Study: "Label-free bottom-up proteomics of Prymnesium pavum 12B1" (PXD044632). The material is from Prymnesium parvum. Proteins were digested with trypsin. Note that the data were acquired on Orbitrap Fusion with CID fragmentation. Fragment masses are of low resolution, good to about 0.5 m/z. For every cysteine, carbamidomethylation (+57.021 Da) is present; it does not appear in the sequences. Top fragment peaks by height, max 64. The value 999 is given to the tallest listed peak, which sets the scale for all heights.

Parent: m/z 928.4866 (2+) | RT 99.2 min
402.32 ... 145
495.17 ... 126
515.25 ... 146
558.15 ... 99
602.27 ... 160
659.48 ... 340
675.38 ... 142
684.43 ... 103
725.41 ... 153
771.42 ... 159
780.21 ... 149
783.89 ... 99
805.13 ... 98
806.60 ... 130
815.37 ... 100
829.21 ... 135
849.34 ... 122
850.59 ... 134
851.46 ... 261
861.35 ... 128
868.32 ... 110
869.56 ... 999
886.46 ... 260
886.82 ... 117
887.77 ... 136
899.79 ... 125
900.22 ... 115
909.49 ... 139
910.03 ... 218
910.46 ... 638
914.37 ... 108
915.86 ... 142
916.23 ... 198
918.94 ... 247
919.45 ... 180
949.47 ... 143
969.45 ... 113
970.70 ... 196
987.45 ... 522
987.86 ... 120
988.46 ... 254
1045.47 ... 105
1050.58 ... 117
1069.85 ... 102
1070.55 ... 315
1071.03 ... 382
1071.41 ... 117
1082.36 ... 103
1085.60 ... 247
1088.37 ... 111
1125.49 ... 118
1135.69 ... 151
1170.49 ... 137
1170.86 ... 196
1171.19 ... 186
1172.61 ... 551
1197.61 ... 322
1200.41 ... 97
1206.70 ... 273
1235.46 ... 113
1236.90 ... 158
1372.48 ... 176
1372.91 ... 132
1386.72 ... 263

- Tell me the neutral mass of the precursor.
  1854.959 Da, i.e. (m/z − 1.00728) × 2.

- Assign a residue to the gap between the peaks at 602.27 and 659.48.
  The spacing comes out at 57.21. That corresponds to glycine (G), residue mass 57.02.

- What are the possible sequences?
  LLADAAESDTPLGSLNLR (confidence 0.99)

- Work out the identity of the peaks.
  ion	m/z
y(3)	402.32
y(4)	515.25
y(5)	602.27
y(6)	659.48
b(7)	684.43
b(8)	771.42
y(16)²⁺	815.37
b(9)-H2O	868.32
y(8)	869.56
b(9)	886.46
p-H2O²⁺	919.45
b(10)-H2O	969.45
y(9)	970.70
b(10)	987.45
y(10)	1085.60
y(11)	1172.61
b(12)	1197.61

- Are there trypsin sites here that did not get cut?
  The peptide contains none.